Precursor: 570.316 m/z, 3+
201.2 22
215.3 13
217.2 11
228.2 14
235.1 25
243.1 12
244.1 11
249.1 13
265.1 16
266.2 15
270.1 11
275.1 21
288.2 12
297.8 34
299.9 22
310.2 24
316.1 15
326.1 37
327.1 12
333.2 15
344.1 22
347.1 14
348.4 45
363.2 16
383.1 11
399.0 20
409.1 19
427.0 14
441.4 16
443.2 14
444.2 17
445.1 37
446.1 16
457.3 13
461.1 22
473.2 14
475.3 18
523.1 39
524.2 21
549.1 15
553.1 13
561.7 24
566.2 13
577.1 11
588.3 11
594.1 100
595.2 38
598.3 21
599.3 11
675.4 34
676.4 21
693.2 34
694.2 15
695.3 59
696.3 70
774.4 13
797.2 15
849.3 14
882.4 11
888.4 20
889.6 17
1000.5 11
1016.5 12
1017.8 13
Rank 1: HGDVNAVQNVSLSIKK (confidence 99%)
Calculated monoisotopic mass: 1707.9268 Da | Cleavages seen: 10 of 15 | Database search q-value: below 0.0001 | Species: Bacillus subtilis | Precursor neutral mass: 1707.926 Da | Residues whose order the peaks leave open: H1-V4, S13-I14
Ion assignments:
275.1 → y2
297.8 → b6++
347.1 → b7++
409.1 → b4
445.1 → y8++
457.3 → y4-H2O
475.3 → y4
523.1 → b5
561.7 → b11++
566.2 → a6
588.3 → y5
594.1 → b6 or y11++
675.4 → y6
693.2 → b7
694.2 → b7 isotope
774.4 → y7
888.4 → y8
1016.5 → y9

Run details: Sample origin: Bacillus subtilis subsp. subtilis NCIB 3610 = ATCC 6051 = DSM 10. Conditions of this sample: strain: NCIB 3610; material: pellicle biofilm cells; time: 28 h. Protein cleavage by trypsin. How were the ions fragmented? By HCD. Fragment m/z values are accurate only to about 0.5.